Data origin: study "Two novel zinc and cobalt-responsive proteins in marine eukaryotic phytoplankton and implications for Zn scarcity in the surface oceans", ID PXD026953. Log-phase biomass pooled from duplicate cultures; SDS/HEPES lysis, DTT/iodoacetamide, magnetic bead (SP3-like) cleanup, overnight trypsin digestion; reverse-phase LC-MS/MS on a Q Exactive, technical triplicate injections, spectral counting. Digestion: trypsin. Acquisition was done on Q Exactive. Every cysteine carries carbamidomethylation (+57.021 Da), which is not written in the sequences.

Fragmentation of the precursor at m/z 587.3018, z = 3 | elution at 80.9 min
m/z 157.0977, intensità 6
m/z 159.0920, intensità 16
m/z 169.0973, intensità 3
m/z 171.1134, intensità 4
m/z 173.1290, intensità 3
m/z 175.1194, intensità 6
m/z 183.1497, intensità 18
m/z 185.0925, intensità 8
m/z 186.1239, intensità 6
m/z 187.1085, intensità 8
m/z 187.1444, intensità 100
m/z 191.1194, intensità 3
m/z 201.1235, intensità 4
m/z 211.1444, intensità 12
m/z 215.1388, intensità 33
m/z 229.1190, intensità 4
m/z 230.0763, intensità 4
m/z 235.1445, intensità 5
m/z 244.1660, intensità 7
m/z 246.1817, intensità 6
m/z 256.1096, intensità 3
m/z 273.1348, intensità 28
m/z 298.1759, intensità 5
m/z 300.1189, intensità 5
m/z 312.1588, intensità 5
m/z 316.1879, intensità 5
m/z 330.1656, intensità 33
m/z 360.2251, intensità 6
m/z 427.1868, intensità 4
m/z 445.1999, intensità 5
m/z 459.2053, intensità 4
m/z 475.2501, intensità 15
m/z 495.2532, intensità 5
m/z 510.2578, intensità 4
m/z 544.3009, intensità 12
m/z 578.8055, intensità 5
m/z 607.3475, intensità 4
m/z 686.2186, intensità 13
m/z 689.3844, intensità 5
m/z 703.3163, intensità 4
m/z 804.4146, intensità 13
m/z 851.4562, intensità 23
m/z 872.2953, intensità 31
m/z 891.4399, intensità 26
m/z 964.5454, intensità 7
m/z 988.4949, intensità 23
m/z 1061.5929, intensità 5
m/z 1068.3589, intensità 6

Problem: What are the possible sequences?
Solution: TITLDVEPSDTIDNVK
Certainty: confident, 99%

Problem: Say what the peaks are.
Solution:
y2	246.18
y3	360.23
y4	475.25
y6	689.38
y7	804.41
y8	891.44
y9	988.49
b2	215.14
b3	316.19
b5	544.30
b3-H2O	298.18
b8-H2O	851.46
a2	187.14
PS-CO internal	157.10
PS internal	185.09
LD-CO internal	201.12
LD internal	229.12
DN internal	230.08
PSD internal	300.12
TLD-H2O internal	312.16
TLD internal	330.17